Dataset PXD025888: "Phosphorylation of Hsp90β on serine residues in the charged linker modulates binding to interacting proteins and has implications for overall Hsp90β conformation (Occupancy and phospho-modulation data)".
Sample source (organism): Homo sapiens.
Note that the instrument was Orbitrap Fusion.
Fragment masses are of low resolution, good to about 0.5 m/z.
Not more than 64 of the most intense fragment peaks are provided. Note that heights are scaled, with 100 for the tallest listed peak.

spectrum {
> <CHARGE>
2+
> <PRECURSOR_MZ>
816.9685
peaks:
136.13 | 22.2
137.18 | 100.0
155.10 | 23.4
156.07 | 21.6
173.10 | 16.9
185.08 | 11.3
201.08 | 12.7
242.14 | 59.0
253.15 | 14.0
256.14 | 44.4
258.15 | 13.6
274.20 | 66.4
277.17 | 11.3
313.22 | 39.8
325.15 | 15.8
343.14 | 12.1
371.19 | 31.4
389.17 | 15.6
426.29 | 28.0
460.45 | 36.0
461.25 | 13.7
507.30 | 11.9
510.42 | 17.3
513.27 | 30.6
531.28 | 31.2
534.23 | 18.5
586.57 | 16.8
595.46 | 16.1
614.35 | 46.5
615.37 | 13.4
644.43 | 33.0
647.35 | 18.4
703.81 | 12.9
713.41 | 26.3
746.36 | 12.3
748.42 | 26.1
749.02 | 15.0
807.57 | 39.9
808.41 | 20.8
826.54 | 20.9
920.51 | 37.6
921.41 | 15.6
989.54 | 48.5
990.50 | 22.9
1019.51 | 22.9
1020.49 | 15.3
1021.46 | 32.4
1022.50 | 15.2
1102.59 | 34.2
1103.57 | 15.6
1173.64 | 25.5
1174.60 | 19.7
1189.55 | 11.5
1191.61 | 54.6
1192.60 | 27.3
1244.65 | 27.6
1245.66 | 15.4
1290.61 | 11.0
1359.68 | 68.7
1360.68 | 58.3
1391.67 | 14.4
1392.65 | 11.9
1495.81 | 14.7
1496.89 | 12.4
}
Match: HK(+8)DAAIYLVTSLASK(+8) 99%
Monoisotopic mass: 1631.9218 Da
Precursor error: +0.4 ppm
Intensity explained: 69%
Bond coverage: 14 of 14
Protein match: Exportin-2 (CSE1L, P55060)
Taxon: Homo sapiens
Neutral mass: 1631.922 Da
Fragment matches:
* 155.10 = y1
* 242.14 = y2
* 313.22 = y3
* 426.29 = y4
* 513.27 = y5
* 614.35 = y6
* 713.41 = y7
* 826.54 = y8
* 989.54 = y9
* 1102.59 = y10
* 1173.64 = y11
* 1244.65 = y12
* 1359.68 = y13
* 1495.81 = y14
* 748.42 = y14++
* 274.20 = b2
* 389.17 = b3
* 531.28 = b5
* 644.43 = b6
* 920.51 = b8
* 1019.51 = b9
* 510.42 = b9++
* 1391.67 = b13
* 137.18 = y1-H2O
* 256.14 = b2-H2O
* 371.19 = b3-H2O
* 1189.55 = b11-H2O
* 136.13 = Y immonium
* 615.37 = y6 isotope
* 921.41 = b8 isotope
* 990.50 = y9 isotope
* 1020.49 = b9 isotope
* 1174.60 = y11 isotope
* 1245.66 = y12 isotope
* 1360.68 = y13 isotope
* 1392.65 = b13 isotope
* 1496.89 = y14 isotope